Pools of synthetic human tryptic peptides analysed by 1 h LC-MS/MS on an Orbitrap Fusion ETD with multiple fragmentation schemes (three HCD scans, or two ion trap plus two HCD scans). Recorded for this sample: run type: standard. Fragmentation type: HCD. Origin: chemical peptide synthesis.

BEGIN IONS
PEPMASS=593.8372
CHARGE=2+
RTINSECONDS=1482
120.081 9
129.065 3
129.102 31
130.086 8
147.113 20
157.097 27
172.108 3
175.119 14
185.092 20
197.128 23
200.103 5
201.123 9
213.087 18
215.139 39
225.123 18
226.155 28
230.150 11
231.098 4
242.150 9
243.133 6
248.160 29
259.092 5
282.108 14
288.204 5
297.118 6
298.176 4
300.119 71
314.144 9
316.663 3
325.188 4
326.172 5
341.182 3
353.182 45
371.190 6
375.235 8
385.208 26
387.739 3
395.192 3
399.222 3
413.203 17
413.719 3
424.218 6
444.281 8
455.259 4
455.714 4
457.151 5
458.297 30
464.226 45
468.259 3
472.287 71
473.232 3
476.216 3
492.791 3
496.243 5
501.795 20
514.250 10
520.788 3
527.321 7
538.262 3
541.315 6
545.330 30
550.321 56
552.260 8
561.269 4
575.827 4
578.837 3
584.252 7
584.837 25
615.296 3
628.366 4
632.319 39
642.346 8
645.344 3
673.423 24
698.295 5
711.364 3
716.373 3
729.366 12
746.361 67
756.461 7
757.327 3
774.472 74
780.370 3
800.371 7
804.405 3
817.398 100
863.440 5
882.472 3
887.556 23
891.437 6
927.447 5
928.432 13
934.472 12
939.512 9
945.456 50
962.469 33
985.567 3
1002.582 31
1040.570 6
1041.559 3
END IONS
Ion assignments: y1 147.113 | y2 248.160 | y4 458.297 | y5 545.330 | y6 673.423 | y7 774.472 | y7(2+) 387.739 | y8 887.556 | y8(2+) 444.281 | y9 1002.582 | y9(2+) 501.795 | y10(2+) 550.321 | b2 185.092 | b3 300.119 | b4 413.203 | b5 514.250 | b6 642.346 | b8(2+) 413.719 | b9 939.512 | b10 1040.570 | b10(2+) 520.788 | y1-18 129.102 | y1-17 130.086 | y2-18 230.150 | y5-18 527.321 | y7-18 756.461 | y9-18(2+) 492.791 | y10-18(2+) 541.315 | b3-18 282.108 | b4-18 395.192 | b5-18 496.243 | b7-18 711.364 | a2 157.097 | a4 385.208 | prec-18(2+) 584.837 | internal IT-18 197.128 | internal PD 213.087 | internal IT 215.139 | internal SPL 298.176 | internal PDI 326.172 | internal SPLT 399.222
Sequence: SPDITKSPLTK - 99%
Calculated monoisotopic mass: 1185.6605 Da | Intensity explained: 50% | Measured neutral mass: 1185.660 Da | Stretches of unproven order: none